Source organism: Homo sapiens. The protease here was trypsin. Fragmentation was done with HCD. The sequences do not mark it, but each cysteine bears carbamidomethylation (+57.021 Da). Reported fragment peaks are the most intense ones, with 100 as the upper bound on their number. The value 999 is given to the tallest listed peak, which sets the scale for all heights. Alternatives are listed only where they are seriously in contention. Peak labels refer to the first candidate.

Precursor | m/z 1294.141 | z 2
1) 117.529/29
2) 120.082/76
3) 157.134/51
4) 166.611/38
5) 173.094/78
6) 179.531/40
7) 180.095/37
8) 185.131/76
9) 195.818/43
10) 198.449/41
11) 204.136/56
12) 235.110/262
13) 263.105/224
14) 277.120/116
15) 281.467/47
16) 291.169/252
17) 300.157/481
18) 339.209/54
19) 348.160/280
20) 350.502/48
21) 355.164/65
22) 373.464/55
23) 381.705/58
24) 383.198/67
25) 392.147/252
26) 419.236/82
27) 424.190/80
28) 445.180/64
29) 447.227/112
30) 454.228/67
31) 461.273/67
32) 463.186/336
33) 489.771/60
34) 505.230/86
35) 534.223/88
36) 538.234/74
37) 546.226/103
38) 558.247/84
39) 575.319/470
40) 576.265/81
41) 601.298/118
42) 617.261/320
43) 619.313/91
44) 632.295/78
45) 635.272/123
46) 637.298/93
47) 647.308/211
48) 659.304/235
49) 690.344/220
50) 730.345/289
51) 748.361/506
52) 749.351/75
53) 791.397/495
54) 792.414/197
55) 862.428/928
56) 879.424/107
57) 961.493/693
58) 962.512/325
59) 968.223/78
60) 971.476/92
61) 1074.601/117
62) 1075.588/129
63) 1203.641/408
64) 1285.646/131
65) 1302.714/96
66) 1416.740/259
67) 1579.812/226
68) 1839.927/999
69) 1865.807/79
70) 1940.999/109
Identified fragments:
imm. F 120.082
a2 157.134
internal AT 173.094
b2 185.131
y2 204.136
internal DF-CO 235.110
internal DF 263.105
internal FE 277.120
y3 291.169
b3 300.157
internal FEA 348.160
internal DFE 392.147
a4 419.236
internal PYY 424.190
b4 447.227
y5 461.273
internal DFEA 463.186
internal LDFE 505.230
internal PYYN 538.234
y7 575.319
b5 576.265
a6 619.313
b6 647.308
y8 690.344
b7-H2O 730.345
b7 748.361
y9 791.397
y10 862.428
y11 961.493
y12 1074.601
y13 1203.641
p-NH3^2 1285.646
y14 1302.714
y15 1416.740
y16 1579.812
y18 1839.927
y19 1940.999
Putative peptide: ALDFEATPYYNVEIVATDGGGLSGK
Certainty: 0.99
Competing matches: n/a
Modified residues: none
Molecular formula: C116H175N27O40
Calculated mass: 2586.2490 Da
Share of listed intensity explained: 75%
Cleavages seen: 19 of 24
Source protein: Protocadherin beta-5 (PCDHB5, Q9Y5E4)
Protein's organism: Homo sapiens
Observed mass: 2586.267 Da
Residues whose order the peaks leave open: A1-L2, P8-Y9, G21-L22, G24-K25